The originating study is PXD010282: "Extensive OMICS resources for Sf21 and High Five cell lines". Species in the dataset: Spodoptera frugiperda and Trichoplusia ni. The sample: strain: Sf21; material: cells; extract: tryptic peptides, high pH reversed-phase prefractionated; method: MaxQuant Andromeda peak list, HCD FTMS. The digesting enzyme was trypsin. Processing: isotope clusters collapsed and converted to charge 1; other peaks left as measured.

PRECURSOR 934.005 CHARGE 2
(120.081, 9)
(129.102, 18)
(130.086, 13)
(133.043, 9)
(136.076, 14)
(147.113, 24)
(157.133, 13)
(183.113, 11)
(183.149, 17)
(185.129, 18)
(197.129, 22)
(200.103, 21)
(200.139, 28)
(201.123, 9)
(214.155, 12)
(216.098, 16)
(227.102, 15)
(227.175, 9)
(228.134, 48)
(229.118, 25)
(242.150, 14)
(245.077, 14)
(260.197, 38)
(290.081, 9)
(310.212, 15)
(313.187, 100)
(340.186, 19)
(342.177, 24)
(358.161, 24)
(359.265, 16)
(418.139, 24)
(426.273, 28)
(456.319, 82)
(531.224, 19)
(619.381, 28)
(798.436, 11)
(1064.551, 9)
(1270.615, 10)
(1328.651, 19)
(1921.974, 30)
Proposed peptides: not identified